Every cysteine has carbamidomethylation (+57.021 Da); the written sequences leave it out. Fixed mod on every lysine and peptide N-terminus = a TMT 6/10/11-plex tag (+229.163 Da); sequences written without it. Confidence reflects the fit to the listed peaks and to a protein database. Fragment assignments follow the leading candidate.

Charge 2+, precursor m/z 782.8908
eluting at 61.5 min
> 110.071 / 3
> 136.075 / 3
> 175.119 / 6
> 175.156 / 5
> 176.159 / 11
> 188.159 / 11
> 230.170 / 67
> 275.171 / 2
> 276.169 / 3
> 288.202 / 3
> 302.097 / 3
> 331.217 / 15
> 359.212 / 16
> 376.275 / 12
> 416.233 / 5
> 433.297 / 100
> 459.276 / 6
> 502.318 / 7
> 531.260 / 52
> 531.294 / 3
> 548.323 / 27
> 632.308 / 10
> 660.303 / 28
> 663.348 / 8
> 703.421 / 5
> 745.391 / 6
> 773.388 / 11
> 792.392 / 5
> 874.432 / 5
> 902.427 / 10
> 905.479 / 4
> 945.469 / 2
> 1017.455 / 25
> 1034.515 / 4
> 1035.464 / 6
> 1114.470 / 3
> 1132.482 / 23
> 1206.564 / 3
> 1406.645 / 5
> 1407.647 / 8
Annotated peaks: 376.275 [y1]; 433.297 [y2]; 548.323 [y3]; 663.348 [y4]; 792.392 [y5]; 905.479 [y6]; 1034.515 [y7]; 1206.564 [y9]; 359.212 [b1]; 416.233 [b2]; 531.260 [b3]; 660.303 [b4]; 773.388 [b5]; 902.427 [b6]; 1017.455 [b7]; 1132.482 [b8]; 531.294 [y3-NH3]; 1114.470 [b8-H2O]; 331.217 [a1]; 632.308 [a4]; 745.391 [a5]; 874.432 [a6]; 302.097 [internal GDE]; 230.170 [tag ion]
Putative IDs:
1) EGDELEDN(+0.98)GK (0.99)
Formula: C59[13C]8H107N13[15N]2O27
Calculated mass: 1563.7670 Da
Precursor error: +0.0 ppm
Backbone bonds with an ion: 9 of 9
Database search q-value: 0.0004
Taxon: Homo sapiens
Residues the ladder does not order: none

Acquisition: In terms of species, the sample is from Homo sapiens. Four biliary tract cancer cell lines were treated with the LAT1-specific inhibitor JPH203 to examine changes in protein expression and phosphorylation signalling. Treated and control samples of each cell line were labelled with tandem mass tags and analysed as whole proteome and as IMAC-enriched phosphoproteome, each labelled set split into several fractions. The sample: strain: KKU-100; material: biliary tract cancer cells; extract: whole proteome. Digestion protease: trypsin. The experiment used Q Exactive as its mass spectrometer.